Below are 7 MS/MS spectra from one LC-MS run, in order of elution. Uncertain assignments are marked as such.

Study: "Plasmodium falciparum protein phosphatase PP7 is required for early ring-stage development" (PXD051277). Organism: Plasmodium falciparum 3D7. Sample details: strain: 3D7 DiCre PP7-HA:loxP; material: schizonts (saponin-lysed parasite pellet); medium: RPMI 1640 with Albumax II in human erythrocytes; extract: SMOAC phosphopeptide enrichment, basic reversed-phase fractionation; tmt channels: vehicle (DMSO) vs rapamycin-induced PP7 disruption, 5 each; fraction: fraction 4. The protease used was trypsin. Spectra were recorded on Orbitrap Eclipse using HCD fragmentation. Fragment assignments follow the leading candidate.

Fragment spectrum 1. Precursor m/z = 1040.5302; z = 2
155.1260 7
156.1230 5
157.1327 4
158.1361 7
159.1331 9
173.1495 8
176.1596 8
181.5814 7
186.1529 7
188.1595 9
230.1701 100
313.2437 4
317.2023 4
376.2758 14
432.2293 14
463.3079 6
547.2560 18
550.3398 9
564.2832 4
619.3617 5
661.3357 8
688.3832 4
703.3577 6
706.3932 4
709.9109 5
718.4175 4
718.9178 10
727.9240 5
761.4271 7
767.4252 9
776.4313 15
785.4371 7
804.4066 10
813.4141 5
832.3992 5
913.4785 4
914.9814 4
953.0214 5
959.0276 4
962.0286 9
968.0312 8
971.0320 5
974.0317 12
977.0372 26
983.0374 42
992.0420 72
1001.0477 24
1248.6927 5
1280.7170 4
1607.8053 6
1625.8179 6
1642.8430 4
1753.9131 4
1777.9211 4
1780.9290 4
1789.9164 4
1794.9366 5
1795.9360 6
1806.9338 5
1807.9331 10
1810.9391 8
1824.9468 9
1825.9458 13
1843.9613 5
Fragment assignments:
376.2758,y1
463.3079,y2
550.3398,y3
317.2023,b1
432.2293,b2
547.2560,b3
703.3577,b4
832.3992,b5
619.3617,y4-H3PO4
706.3932,y5-H3PO4
718.4175,y9-H3PO4++
804.4066,a5
230.1701,tag ion
Suggested sequence: (tmt)-SDDRESK(tmt)SS(ph)SSK(tmt)
Conf.: 0.50
Could also be: (tmt)-SDDRESK(tmt)S(ph)SSSK(tmt) [0.20]; (tmt)-SDDRES(ph)K(tmt)SSSSK(tmt) [0.15]
Too few site-determining ions to place the modification firmly.
Neutral mass: 2079.046 Da

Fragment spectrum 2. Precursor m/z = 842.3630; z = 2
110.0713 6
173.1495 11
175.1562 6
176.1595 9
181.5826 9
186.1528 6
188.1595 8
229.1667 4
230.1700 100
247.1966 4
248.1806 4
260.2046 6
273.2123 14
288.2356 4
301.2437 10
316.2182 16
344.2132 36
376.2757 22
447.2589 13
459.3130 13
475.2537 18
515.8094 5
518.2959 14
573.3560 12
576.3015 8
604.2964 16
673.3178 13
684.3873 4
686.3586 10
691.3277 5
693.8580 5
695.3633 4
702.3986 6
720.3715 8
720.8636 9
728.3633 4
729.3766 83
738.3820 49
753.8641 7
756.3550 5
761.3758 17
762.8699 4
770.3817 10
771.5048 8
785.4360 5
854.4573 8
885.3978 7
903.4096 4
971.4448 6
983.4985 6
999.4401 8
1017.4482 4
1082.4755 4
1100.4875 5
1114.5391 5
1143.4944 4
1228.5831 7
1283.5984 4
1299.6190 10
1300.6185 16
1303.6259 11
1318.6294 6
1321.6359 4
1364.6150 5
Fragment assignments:
376.2757,y1
344.2132,b1
475.2537,b2
604.2964,b3
459.3130,y2-CH4SO
573.3560,y3-CH4SO
702.3986,y4-CH4SO
673.3178,b4-H3PO4
316.2182,a1
447.2589,a2
576.3015,a3
230.1700,tag ion
Suggested sequence: (tmt)-NMES(ph)M(ox)ENM(ox)K(tmt)
Conf.: 0.98
PTMs: a TMT 6/10/11-plex tag on the N-terminus, phosphorylation on S4, oxidation on M5, oxidation on M8 and a TMT 6/10/11-plex tag on K9
Neutral mass: 1682.711 Da
Order not fixed by the main ion series: S4-M8

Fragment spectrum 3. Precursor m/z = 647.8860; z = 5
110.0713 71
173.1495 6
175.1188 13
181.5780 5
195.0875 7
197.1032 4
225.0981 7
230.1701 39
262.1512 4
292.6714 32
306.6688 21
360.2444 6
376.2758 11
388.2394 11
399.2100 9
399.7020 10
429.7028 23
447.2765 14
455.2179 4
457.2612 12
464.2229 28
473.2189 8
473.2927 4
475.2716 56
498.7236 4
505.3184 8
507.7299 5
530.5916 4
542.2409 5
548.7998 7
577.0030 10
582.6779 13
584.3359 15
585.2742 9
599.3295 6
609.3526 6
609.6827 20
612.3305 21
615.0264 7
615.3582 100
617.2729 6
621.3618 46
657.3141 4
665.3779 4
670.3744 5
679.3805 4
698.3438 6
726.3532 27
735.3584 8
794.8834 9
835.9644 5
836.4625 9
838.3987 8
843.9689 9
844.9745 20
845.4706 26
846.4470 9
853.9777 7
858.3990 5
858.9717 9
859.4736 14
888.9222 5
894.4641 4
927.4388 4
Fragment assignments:
175.1188,y1
262.1512,y2
399.2100,y3
585.2742,y5
399.7020,y7++
927.4388,y8
464.2229,y8++
388.2394,b2
475.2716,b3
612.3305,b4
306.6688,b4++
858.3990,b6
429.7028,b6++
473.2189,b7++
617.2729,b10++
455.2179,y8-H2O++
726.3532,y14-H3PO4++
794.8834,y15-H3PO4++
838.3987,y16-H3PO4++
888.9222,y17-H3PO4++
457.2612,b3-H2O
507.7299,b8-H2O++
360.2444,a2
447.2765,a3
584.3359,a4
195.0875,HG internal
197.1032,SH-CO internal
225.0981,SH internal
110.0713,H immonium
230.1701,tag ion
Suggested sequence: (tmt)-GTSHMDSSSNQTSHGVIS(ph)ADEGRGEHSR
Conf.: 0.50
Could also be: (tmt)-GTSHMDSSSNQTS(ph)HGVISADEGRGEHSR [0.40]; (tmt)-GTSHMDSSSNQT(ph)SHGVISADEGRGEHSR [0.05]
Too few site-determining ions to place the modification firmly.
Neutral mass: 3234.394 Da

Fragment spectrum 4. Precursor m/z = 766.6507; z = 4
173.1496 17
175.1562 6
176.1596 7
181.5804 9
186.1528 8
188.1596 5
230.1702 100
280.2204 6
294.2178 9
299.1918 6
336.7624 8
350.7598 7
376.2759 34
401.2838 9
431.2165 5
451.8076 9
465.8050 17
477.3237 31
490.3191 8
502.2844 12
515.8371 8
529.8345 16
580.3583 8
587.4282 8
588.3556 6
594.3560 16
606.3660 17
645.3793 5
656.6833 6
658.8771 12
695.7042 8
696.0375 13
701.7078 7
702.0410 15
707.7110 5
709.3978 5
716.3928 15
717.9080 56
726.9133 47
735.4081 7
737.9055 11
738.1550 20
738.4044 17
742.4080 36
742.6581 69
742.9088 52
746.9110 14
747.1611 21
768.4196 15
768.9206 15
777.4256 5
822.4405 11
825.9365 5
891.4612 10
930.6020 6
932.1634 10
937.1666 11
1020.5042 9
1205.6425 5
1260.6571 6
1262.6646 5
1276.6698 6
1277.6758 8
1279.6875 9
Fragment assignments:
376.2759,y1
477.3237,y2
606.3660,y3
735.4081,y4
822.4405,y5
587.4282,b1
294.2178,b1++
350.7598,b2++
401.2838,b3++
930.6020,b4
465.8050,b4++
529.8345,b5++
594.3560,b6++
658.8771,b7++
588.3556,y3-H2O
891.4612,y6-H3PO4
1020.5042,y7-H3PO4
768.4196,y10-H3PO4++
645.3793,GTK(tmt)E internal
230.1702,tag ion
768.9206,y10-H3PO4++ isotope
Suggested sequence: (tmt)-K(tmt)LTEQEENGTK(tmt)ES(ph)SEETK(tmt)
Conf.: 0.85
Could also be: (tmt)-K(tmt)LTEQEENGT(ph)K(tmt)ESSEETK(tmt) [0.10]
Too few site-determining ions to place the modification firmly.
PTMs: a TMT 6/10/11-plex tag on the N-terminus, a TMT 6/10/11-plex tag on K1, a TMT 6/10/11-plex tag on K11, phosphorylation on S13 and a TMT 6/10/11-plex tag on K18
Neutral mass: 3062.574 Da
Order not fixed by the main ion series: N8-S13

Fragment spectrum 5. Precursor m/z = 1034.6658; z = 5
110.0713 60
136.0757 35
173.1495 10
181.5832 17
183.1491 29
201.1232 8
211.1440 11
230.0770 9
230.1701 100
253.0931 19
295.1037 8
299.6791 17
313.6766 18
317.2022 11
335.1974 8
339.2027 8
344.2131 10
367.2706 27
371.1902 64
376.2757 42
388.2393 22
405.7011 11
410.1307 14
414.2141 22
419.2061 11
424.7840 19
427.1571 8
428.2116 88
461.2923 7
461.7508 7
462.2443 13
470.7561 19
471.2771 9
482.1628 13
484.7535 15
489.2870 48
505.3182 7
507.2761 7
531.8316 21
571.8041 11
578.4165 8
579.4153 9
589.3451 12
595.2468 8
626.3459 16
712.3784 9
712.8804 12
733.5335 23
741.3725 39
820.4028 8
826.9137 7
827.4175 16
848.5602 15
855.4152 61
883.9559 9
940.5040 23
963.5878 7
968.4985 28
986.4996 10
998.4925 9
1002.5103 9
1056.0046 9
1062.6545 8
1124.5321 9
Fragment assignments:
376.2757,y1
733.5335,y2
367.2706,y2++
848.5602,y3
424.7840,y3++
963.5878,y4
1062.6545,y5
531.8316,y5++
589.3451,y6++
712.3784,y8++
826.9137,y10++
317.2022,b1
388.2393,b2
489.2870,b3
626.3459,b4
313.6766,b4++
741.3725,b5
371.1902,b5++
855.4152,b6
428.2116,b6++
968.4985,b7
484.7535,b7++
471.2771,b3-H2O
419.2061,b6-H2O++
461.2923,a3
827.4175,a6
940.5040,a7
183.1491,IP-CO internal
211.1440,IP internal
230.0770,DN internal
253.0931,HD internal
339.2027,PIQ internal
482.1628,HDND internal
110.0713,H immonium
136.0757,Y immonium
230.1701,tag ion
712.8804,y8++ isotope
Suggested sequence: (tmt)-SATHDNIPIQS(ph)NDQENYDIDDDIHDNDINDMDDVDDK(tmt)K(tmt)
Conf.: 0.80
Could also be: (tmt)-SATHDNIPIQSNDQENY(ph)DIDDDIHDNDINDMDDVDDK(tmt)K(tmt) [0.10]
Too few site-determining ions to place the modification firmly.
Neutral mass: 5168.293 Da

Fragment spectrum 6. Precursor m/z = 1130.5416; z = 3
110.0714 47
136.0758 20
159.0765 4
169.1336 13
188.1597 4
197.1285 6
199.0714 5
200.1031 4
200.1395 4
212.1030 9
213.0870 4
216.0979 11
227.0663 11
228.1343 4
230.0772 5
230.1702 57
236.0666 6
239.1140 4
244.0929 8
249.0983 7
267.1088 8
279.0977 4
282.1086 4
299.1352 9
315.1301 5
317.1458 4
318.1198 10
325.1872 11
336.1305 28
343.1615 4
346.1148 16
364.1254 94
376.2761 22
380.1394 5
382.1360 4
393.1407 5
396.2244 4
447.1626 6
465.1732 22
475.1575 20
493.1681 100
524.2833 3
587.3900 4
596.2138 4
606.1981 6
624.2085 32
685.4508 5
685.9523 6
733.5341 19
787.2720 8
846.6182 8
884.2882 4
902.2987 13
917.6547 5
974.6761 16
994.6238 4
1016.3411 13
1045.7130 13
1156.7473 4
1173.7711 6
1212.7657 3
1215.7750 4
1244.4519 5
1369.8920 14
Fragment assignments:
376.2761,y1
733.5341,y2
846.6182,y3
917.6547,y4
974.6761,y5
1045.7130,y6
1173.7711,y7
587.3900,y7++
1369.8920,y9
685.4508,y9++
1156.7473,y7-NH3
227.0663,b2-H3PO4
364.1254,b3-H3PO4
493.1681,b4-H3PO4
624.2085,b5-H3PO4
787.2720,b6-H3PO4
902.2987,b7-H3PO4
1016.3411,b8-H3PO4
1244.4519,b10-H3PO4
159.0765,AS internal
169.1336,PV-CO internal
197.1285,PV internal
200.1031,QA internal
200.1395,NI-CO internal
216.0979,SQ internal
228.1343,NI internal
230.0772,DN internal
239.1140,HE-CO internal
244.0929,DAG internal
249.0983,HE-H2O internal
267.1088,HE internal
279.0977,YD internal
299.1352,SQT-H2O internal
315.1301,DAGA internal
317.1458,SQT internal
325.1872,PVQ internal
343.1615,DNI internal
382.1360,DHE internal
393.1407,YDN internal
396.2244,PVQA internal
524.2833,PVQAGA internal
110.0714,H immonium
136.0758,Y immonium
230.1702,tag ion
685.9523,y9++ isotope
Suggested sequence: (ac)-S(ph)DHEMYDNIDAGASQTYPVQAGAIK(tmt)K(tmt)
Conf.: 0.98
PTMs: acetylation on the N-terminus, phosphorylation on S1, a TMT 6/10/11-plex tag on K25 and a TMT 6/10/11-plex tag on K26
Neutral mass: 3388.603 Da
Order not fixed by the main ion series: S1-Y17, P18-V19

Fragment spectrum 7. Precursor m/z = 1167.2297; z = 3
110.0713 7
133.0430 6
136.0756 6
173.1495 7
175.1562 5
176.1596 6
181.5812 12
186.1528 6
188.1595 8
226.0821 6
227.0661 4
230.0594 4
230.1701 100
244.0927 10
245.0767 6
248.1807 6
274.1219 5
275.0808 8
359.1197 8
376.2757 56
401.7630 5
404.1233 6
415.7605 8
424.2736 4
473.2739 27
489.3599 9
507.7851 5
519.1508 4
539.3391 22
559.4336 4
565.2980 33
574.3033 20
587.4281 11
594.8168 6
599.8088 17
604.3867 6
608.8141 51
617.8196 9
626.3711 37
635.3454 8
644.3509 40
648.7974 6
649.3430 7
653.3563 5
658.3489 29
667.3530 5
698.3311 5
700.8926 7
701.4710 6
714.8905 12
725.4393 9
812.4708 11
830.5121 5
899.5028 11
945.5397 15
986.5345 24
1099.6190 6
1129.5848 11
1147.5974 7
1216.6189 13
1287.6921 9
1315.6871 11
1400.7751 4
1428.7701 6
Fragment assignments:
376.2757,y1
539.3391,y2
626.3711,y3
725.4393,y4
812.4708,y5
899.5028,y6
986.5345,y7
1099.6190,y8
587.4281,b1
701.4710,b2
830.5121,b3
415.7605,b3++
945.5397,b4
473.2739,b4++
1147.5974,b6
574.3033,b6++
507.7851,b5-H2O++
1129.5848,b6-H2O
565.2980,b6-H2O++
1216.6189,b7-H3PO4
608.8141,b7-H3PO4++
648.7974,b7-H2O++
1315.6871,b8-H3PO4
658.3489,b8-H3PO4++
698.3311,b8-H2O++
1428.7701,b9-H3PO4
714.8905,b9-H3PO4++
559.4336,a1
226.0821,NE-H2O internal
227.0661,ED-H2O internal
244.0927,NE internal
245.0767,ED internal
274.1219,LC(cam) internal
275.0808,C(cam)N internal
359.1197,NED internal
404.1233,C(cam)NE internal
519.1508,C(cam)NED internal
133.0430,C(cam) immonium
136.0756,Y immonium
230.1701,tag ion
Suggested sequence: (tmt)-K(tmt)NEDSDS(ph)VILC(cam)NEDENISSSVSYK(tmt)
Conf.: 0.80
Could also be: (tmt)-K(tmt)NEDS(ph)DSVILC(cam)NEDENISSSVSYK(tmt) [0.20]
Too few site-determining ions to place the modification firmly.
Neutral mass: 3498.667 Da